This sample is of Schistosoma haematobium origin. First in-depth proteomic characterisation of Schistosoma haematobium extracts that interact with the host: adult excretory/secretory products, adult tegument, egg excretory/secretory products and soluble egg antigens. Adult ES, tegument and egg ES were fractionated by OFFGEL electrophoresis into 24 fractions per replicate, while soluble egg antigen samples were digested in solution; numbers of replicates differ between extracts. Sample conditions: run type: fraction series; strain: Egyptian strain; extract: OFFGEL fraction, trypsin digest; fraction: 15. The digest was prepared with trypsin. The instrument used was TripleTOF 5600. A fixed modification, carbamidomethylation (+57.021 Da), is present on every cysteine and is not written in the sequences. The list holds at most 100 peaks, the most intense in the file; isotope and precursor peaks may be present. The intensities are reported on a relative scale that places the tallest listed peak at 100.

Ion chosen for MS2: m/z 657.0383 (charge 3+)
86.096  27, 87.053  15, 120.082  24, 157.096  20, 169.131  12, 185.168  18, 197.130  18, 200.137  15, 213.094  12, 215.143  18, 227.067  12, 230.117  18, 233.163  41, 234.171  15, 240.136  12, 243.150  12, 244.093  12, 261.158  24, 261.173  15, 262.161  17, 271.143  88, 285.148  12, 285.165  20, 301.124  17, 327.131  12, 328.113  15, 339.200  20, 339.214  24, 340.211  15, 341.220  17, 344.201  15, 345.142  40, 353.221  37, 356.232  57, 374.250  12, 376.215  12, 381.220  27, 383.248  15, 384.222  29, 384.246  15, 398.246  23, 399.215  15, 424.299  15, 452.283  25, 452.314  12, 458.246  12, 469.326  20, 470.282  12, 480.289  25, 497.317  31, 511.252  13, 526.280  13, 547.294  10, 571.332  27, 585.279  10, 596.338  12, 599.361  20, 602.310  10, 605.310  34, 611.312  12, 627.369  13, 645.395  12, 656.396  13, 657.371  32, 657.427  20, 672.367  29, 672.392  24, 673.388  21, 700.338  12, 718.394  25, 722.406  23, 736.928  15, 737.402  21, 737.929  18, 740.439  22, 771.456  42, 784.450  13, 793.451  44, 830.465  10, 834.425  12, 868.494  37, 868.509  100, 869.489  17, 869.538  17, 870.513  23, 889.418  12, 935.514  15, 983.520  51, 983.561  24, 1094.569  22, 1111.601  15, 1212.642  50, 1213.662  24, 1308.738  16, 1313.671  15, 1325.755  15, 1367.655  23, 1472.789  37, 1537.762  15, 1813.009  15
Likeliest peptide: VGNLIFITQDPVTTSHVK
Certainty: 0.99
Other candidates: none found
Molecular formula: C89H145N23O27
Theoretical neutral mass: 1968.0680 Da
Intensity explained: 48%
Backbone bonds with an ion: 15 of 17
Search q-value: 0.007
Neutral mass: 1968.093 Da
Order not fixed by the main ion series: H16-K18
Peak annotations:
y3: 383.248
y4: 470.282
y5: 571.332
y6: 672.367
y7: 771.456
y8: 868.494
y9: 983.520
y10: 1111.601
y11: 1212.642
y12: 1325.755
y13: 1472.789
y13++: 736.928
y14++: 793.451
y16: 1813.009
y17++: 935.514
b2: 157.096
b3: 271.143
b4: 384.222
b5: 497.317
y4-H2O: 452.283
y10-NH3: 1094.569
y10-H2O++: 547.294
y12-NH3: 1308.738
y14-H2O++: 784.450
b5-NH3: 480.289
b6-NH3: 627.369
b7-NH3: 740.439
a3: 243.150
a4: 356.232
a5: 469.326
internal GNL: 285.165
internal TQD-H2O: 327.131
internal NLI: 341.220
internal TQD: 345.142
internal LIF: 374.250
internal GNLI: 398.246
L/I immonium: 86.096
F immonium: 120.082
y8 isotope: 869.489
y11 isotope: 1213.662